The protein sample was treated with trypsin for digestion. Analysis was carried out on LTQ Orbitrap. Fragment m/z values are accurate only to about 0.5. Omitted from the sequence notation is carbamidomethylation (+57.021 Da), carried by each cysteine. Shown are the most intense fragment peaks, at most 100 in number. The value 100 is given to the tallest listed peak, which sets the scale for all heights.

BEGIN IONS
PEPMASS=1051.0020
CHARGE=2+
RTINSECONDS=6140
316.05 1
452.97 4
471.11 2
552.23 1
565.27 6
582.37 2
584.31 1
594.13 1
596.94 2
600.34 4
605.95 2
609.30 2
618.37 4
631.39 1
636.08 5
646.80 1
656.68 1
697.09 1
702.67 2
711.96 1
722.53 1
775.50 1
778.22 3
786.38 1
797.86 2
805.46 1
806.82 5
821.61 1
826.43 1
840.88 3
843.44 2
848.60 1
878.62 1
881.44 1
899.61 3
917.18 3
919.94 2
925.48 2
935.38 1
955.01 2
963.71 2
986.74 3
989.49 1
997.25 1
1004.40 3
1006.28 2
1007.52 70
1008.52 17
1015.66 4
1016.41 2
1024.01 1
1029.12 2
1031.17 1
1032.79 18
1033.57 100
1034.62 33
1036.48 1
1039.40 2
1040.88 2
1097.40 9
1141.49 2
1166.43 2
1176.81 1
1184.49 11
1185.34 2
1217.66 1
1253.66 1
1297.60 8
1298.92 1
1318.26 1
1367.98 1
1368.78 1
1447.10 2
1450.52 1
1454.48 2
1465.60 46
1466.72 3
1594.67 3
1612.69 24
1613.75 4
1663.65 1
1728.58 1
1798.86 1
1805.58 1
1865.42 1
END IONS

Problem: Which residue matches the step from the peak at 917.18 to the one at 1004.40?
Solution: The gap equals 87.22 and corresponds to serine (S), which has a residue mass of 87.03.

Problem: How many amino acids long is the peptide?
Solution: It contains 19 residues.

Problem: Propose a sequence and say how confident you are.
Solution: SSQSVFPALSGDFFTYADR(+6), very high, 99%

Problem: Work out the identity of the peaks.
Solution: 778.22 (y6), 925.48 (y7 +F), 1097.40 (y9 +GD), 1184.49 (y10 +S), 1297.60 (y11 +L), 1465.60 (y13 +PA), 1612.69 (y14 +F), 806.82 (y14++), 1007.52 (y18++), 636.08 (b6), 917.18 (b9 +PAL), 1004.40 (b10 +S), 1166.43 (y10-H2O), 1594.67 (y14-H2O), 955.01 (y17-H2O++), 471.11 (b5-H2O), 618.37 (b6-H2O), 1185.34 (y10 isotope), 1466.72 (y13 isotope), 1613.75 (y14 isotope)

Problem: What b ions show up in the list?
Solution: b6, b9 and b10.